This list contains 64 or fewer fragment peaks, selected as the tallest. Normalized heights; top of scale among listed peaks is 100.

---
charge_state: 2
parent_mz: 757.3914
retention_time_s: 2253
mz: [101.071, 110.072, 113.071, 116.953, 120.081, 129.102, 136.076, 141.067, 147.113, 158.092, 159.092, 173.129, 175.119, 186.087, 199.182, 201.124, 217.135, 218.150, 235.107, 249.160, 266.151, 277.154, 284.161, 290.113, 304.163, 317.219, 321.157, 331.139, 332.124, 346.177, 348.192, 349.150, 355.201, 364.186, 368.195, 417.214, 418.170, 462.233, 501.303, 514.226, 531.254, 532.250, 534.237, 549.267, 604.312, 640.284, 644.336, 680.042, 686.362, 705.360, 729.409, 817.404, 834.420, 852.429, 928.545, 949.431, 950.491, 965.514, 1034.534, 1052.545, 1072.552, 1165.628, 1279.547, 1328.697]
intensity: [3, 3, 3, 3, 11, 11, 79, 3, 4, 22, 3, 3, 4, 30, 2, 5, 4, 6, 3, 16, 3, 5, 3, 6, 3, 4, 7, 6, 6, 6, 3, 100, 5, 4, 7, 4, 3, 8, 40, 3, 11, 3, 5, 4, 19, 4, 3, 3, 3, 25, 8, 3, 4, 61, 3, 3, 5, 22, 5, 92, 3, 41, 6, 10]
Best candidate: NAYISIFTCPSVAK
Assignment confidence: high
Modified residues: none
Theoretical neutral mass: 1512.7647 Da
Explained intensity: 86%
Bonds covered: 11 of 13
Residues whose order the peaks leave open: N1-A2, P10-S11
Fragment ions: 349.150 b3 | 1052.545 y10 | 136.076 imm. Y | 852.429 y8 | 1165.628 y11 | 501.303 y5 | 186.087 b2 | 705.360 y7 | 158.092 a2 | 965.514 y9 | 604.312 y6 | 249.160 internal YI-CO | 129.102 y1-H2O | 531.254 b5-H2O | 120.081 imm. F | 1328.697 y12 | 462.233 b4 | 321.157 a3 | 332.124 b3-NH3 | 331.139 b3-H2O | 346.177 internal YIS-H2O | 218.150 y2 | 1034.534 y10-H2O | 201.124 y2-NH3 | 277.154 internal YI | 364.186 internal YIS | 317.219 y3 | 834.420 y8-H2O | 549.267 b5 | 147.113 y1 | 235.107 internal AY | 266.151 internal PSV-H2O | 348.192 internal AYI | 644.336 b6-H2O | 284.161 internal PSV

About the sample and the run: Sample organism: Akkermansia muciniphila ATCC BAA-835. The digest was prepared with trypsin. The instrument in this experiment was Orbitrap Exploris 480; ions were fragmented by HCD.